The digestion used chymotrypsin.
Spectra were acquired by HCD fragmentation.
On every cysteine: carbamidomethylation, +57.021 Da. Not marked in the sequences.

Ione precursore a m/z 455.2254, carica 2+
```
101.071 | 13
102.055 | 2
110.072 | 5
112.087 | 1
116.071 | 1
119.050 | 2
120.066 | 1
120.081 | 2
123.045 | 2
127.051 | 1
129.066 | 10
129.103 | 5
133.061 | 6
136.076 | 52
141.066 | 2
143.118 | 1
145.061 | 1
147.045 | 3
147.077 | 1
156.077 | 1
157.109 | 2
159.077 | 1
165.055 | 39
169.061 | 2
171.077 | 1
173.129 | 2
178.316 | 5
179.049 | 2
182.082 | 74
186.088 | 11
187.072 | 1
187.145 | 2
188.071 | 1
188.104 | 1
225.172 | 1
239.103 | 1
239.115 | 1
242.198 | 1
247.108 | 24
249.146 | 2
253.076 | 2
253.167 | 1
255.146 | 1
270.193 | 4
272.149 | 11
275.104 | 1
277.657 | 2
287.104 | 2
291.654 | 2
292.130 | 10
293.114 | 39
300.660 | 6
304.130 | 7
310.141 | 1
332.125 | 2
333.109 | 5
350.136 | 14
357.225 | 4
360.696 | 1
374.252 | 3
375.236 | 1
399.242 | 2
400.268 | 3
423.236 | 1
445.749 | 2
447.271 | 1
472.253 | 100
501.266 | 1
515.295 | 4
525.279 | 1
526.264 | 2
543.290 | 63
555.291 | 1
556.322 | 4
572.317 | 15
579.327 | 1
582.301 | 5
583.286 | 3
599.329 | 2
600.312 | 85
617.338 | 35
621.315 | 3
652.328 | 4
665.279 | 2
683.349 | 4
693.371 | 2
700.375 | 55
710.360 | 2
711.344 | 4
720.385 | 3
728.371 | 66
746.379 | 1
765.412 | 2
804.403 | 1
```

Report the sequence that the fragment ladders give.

The precursor sits at m/z 455.2254 with charge 2+, so the neutral mass is 908.436 Da.

Beginning at a proton (1.007), read the b ions from the N-terminus:
b2 270.193: +269.186 = a gap that could be L/I + R
b3 357.225: +87.032 = S
b4 472.253: +115.028 = D
b5 543.290: +71.037 = A
b6 600.312: +57.022 = G
b7 728.371: +128.059 = Q
Whole peptide (MH+, less water) minus the last b ion: 163.06 = Y

These steps get as far as [269.186]SDAGQY, leaving the gaps open.

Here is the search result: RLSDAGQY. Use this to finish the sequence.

- RL: calculated 269.185, observed 269.186
The peptide's calculated mass is 908.435 Da.

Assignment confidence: 99%
Identified fragments:
  101.07 Q immonium
  112.09 R-NH3 immonium
  129.07 int(AG)
  136.08 Y immonium
  159.08 int(DA-CO)
  182.08 y1
  186.09 int(GQ)
  187.07 int(DA)
  242.20 a2
  253.17 b2-NH3
  270.19 b2
  272.15 b5 2+
  291.65 b6-H2O 2+
  292.13 y2-H2O
  293.11 y2-NH3
  300.66 b6 2+
  310.14 y2
  350.14 y3-NH3
  357.23 b3
  472.25 b4
  515.30 a5
  525.28 b5-H2O
  526.26 b5-NH3
  543.29 b5
  572.32 a6
  582.30 b6-H2O
  583.29 b6-NH3
  600.31 b6
  700.38 a7
  710.36 b7-H2O
  711.34 b7-NH3
  728.37 b7